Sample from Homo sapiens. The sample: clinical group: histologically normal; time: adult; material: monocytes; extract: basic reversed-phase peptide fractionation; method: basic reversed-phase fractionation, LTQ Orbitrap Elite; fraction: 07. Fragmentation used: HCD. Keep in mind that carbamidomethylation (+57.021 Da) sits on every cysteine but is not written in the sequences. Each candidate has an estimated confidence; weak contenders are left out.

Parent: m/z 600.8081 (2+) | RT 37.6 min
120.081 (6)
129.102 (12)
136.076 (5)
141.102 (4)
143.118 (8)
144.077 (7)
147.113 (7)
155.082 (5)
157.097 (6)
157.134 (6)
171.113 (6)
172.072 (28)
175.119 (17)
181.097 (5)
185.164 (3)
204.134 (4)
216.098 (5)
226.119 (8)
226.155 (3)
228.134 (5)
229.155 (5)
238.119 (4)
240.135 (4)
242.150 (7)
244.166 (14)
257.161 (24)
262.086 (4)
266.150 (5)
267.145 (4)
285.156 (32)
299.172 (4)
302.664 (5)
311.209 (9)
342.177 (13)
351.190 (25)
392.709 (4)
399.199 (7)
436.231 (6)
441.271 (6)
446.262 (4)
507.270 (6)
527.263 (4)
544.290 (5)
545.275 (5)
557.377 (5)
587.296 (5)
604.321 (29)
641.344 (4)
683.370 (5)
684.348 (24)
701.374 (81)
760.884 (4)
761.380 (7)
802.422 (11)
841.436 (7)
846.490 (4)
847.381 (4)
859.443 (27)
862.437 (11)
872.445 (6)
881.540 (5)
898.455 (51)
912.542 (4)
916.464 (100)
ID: [Carbamyl]-GAIGGTPPAFNR - 99%
Elemental formula: C52H81N17O16
Monoisotopic mass: 1199.6047 Da
Matched intensity: 74%
Bonds covered: 9 of 11
From protein: Non-POU domain-containing octamer-binding protein (NONO, Q15233)
Position in protein: 445-456
Explained peaks:
120.081 (6) F immonium
129.102 (12) ?
136.076 (5) ?
141.102 (4) ?
143.118 (8) internal IG-CO
144.077 (7) a2
147.113 (7) ?
155.082 (5) ?
157.097 (6) ?
157.134 (6) ?
171.113 (6) internal IG
172.072 (28) b2
175.119 (17) y1
181.097 (5) ?
185.164 (3) ?
204.134 (4) ?
216.098 (5) internal GGT
226.119 (8) ?
226.155 (3) ?
228.134 (5) internal IGG
229.155 (5) ?
238.119 (4) ?
240.135 (4) ?
242.150 (7) internal AIG
244.166 (14) ?
257.161 (24) a3
262.086 (4) ?
266.150 (5) internal PPA
267.145 (4) b3-H2O
285.156 (32) b3
299.172 (4) internal AIGG
302.664 (5) ?
311.209 (9) ?
342.177 (13) b4
351.190 (25) y6++
392.709 (4) y7-H2O++
399.199 (7) b5
436.231 (6) y3
441.271 (6) ?
446.262 (4) ?
507.270 (6) y4
527.263 (4) internal PPAFN
544.290 (5) ?
545.275 (5) ?
557.377 (5) ?
587.296 (5) y5-NH3
604.321 (29) y5
641.344 (4) ?
683.370 (5) ?
684.348 (24) y6-NH3
701.374 (81) y6
760.884 (4) ?
761.380 (7) ?
802.422 (11) y7
841.436 (7) y8-H2O
846.490 (4) ?
847.381 (4) ?
859.443 (27) y8
862.437 (11) ?
872.445 (6) ?
881.540 (5) ?
898.455 (51) y9-H2O
912.542 (4) ?
916.464 (100) y9